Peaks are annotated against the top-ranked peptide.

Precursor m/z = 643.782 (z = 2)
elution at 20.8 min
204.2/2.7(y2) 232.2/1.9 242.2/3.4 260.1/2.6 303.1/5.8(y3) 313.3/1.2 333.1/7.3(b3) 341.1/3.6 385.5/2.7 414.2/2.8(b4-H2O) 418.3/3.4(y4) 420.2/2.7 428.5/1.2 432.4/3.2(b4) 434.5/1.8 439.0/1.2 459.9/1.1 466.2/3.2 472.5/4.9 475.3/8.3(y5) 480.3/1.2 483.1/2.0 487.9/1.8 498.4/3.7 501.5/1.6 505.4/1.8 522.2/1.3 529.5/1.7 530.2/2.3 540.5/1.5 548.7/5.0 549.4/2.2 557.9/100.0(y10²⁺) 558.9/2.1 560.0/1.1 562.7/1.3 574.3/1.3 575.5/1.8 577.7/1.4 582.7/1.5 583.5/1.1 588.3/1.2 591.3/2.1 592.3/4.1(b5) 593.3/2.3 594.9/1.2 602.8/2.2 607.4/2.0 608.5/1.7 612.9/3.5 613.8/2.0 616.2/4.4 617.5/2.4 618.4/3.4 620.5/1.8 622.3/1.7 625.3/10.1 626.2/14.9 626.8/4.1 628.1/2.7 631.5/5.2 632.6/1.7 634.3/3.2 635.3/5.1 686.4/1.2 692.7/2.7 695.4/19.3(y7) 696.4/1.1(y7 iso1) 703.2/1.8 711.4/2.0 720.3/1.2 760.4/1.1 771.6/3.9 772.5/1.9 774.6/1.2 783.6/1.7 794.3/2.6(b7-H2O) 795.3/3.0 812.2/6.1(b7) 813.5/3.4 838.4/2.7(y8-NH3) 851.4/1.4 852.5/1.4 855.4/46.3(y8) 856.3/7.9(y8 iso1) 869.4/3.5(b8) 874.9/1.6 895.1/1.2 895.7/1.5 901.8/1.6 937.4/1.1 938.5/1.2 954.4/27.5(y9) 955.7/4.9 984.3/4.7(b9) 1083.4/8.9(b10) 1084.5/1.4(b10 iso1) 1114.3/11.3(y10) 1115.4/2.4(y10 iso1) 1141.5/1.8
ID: TAC(+57.02)VC(+57.02)GYGDVGK
Confidence in the match: 99%
Runners-up: nothing close
Modified residues: carbamidomethylation on C3 and carbamidomethylation on C5 | Chemical formula: C52H83N15O19S2 | Calculated mass: 1285.5431 Da | Explained intensity: 60% | Species: Trypanosoma brucei

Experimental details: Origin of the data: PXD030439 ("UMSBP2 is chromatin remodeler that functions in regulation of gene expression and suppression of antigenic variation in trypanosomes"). Taxonomy: Trypanosoma brucei. Recorded for this sample: material: cell lysate; treatment: affinity pull-down with TbUMSBP2 bait; extract: high-salt eluate, SDS-PAGE gel band, tryptic digest. The proteins had been digested by trypsin. Tandem mass spectra were obtained on LTQ Orbitrap by means of CID fragmentation. Fragment masses are of low resolution, good to about 0.5 m/z.